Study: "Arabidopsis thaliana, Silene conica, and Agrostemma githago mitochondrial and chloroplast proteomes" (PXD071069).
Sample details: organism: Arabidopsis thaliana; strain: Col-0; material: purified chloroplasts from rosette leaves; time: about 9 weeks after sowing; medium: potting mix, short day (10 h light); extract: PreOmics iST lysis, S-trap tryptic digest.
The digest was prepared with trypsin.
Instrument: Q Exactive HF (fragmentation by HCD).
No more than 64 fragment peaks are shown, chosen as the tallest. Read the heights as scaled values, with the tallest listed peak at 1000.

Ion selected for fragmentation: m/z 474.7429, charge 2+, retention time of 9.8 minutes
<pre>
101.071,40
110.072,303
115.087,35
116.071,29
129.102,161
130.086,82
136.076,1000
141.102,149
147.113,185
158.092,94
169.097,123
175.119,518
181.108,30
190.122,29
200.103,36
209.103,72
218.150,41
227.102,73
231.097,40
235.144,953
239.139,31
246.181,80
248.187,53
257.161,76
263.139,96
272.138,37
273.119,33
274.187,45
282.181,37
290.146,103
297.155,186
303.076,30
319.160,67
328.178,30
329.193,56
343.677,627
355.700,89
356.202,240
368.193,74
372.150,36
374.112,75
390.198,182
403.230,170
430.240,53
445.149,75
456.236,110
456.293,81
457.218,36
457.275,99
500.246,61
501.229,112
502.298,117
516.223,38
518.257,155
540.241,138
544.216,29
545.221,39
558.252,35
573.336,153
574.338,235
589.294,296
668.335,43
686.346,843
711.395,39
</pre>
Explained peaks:
y1 +K: 147.113
y3 +GD: 319.160
y4 +A: 390.198
y5 +Q: 518.257
y6 +A: 589.294
y7 +P: 686.346
y7(2+): 343.677
b2 +YV: 263.139
y1-H2O: 129.102
y1-NH3: 130.086
y5-H2O: 500.246
y5-NH3: 501.229
y7-H2O: 668.335
a2: 235.144
PA-CO internal: 141.102
PA internal: 169.097
AQ internal: 200.103
PAQ internal: 297.155
PAQA internal: 368.193
QAGD internal: 372.150
PAQAGD internal: 540.241
Imm-Q: 101.071
Imm-Y: 136.076
Call: YVPAQAGDK
Certainty: confident
Also possible: none
Elemental formula: C42H65N11O14; Precursor mass error: +0.0 ppm; Cleavages seen: 6 of 8; Measured neutral mass: 947.471 Da; Order not fixed by the main ion series: Y1-V2, G7-D8